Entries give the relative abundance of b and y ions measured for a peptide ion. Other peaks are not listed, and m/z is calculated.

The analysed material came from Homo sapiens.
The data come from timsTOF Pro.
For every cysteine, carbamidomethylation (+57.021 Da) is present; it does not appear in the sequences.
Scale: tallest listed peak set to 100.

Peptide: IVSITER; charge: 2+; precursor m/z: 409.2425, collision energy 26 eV
304.162 (14%) y2
405.209 (28%) y3
518.293 (16%) y4
605.325 (100%) y5
643.366 (20%) b6
704.394 (47%) y6

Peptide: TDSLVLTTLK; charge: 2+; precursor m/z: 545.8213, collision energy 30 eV
304.114 (56%) b3
462.292 (69%) y4
575.376 (100%) y5
629.350 (71%) b6
674.445 (91%) y6
787.529 (60%) y7
874.561 (75%) y8
989.588 (50%) y9

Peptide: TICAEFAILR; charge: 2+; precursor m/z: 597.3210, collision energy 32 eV
215.139 (73%) b2
288.203 (74%) y2
375.170 (47%) b3
401.287 (100%) y3
446.207 (56%) b4
472.324 (84%) y4
619.393 (74%) y5
748.435 (73%) y6
819.472 (97%) y7
979.503 (72%) y8
1092.587 (64%) y9

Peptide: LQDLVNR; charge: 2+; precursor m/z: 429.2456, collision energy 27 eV
242.150 (19%) b2
289.162 (7%) y2
357.177 (26%) b3
388.230 (21%) y3
501.314 (23%) y4
616.341 (100%) y5
744.400 (21%) y6

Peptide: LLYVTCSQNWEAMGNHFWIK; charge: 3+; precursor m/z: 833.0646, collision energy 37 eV
227.175 (74%) b2
260.197 (64%) y2
390.239 (100%) b3
446.276 (69%) y3
489.307 (20%) b4
590.355 (25%) b5
593.345 (52%) y4
709.837 (39%) y11²⁺
730.404 (38%) y5
766.859 (47%) y12²⁺
830.888 (17%) y13²⁺
837.417 (29%) b7
844.446 (48%) y6
874.404 (33%) y14²⁺
901.468 (21%) y7
954.419 (64%) y15²⁺
965.476 (6%) b8
1004.943 (64%) y16²⁺
1032.508 (42%) y8
1054.477 (92%) y17²⁺
1103.546 (42%) y9
1136.009 (29%) y18²⁺
1192.551 (43%) y19²⁺
1232.588 (19%) y10
1418.667 (6%) y11
1532.710 (27%) y12

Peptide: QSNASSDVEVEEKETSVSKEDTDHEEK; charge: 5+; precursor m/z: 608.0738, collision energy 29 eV
276.155 (43%) y2
437.183 (34%) y7²⁺
542.257 (48%) y4
609.268 (14%) y10²⁺
657.284 (8%) y5
690.269 (61%) b7
817.363 (100%) y14²⁺
873.358 (52%) y7
1002.401 (35%) y8
1130.496 (17%) y9

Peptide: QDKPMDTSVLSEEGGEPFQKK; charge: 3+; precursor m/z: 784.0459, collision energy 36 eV
324.197 (71%) y5²⁺
358.158 (92%) b6²⁺
403.266 (15%) y3
408.681 (45%) b7²⁺
445.740 (87%) y8²⁺
452.197 (67%) b8²⁺
469.241 (53%) b4
501.732 (58%) b9²⁺
510.261 (42%) y9²⁺
550.335 (55%) y4
574.783 (7%) y10²⁺
600.281 (49%) b5
618.299 (43%) y11²⁺
647.388 (100%) y5
666.311 (30%) b12²⁺
674.841 (48%) y12²⁺
724.375 (67%) y13²⁺
759.343 (44%) b14²⁺
818.415 (34%) y15²⁺
833.452 (35%) y7
875.928 (60%) y16²⁺
890.473 (39%) y8
903.388 (33%) b8
974.436 (47%) b18²⁺
989.975 (40%) y18²⁺
1002.456 (13%) b9
1019.516 (41%) y9
1102.512 (17%) b20²⁺
1148.558 (41%) y10
1235.590 (34%) y11
1348.674 (72%) y12

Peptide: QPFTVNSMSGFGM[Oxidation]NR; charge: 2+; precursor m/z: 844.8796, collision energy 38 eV
474.235 (24%) b4
493.219 (39%) y4
573.303 (60%) b5
640.287 (76%) y5
784.341 (63%) y7
905.419 (61%) b8
915.381 (19%) y8
1002.413 (67%) y9
1049.472 (63%) b10
1116.456 (100%) y10

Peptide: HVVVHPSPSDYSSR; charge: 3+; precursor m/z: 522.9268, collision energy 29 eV
286.669 (33%) b5²⁺
406.183 (100%) y7²⁺
435.271 (49%) b4
498.225 (68%) y9²⁺
512.246 (37%) y4
572.330 (61%) b5
627.273 (39%) y5
714.305 (63%) y6
811.358 (47%) y7
898.390 (37%) y8
995.443 (13%) y9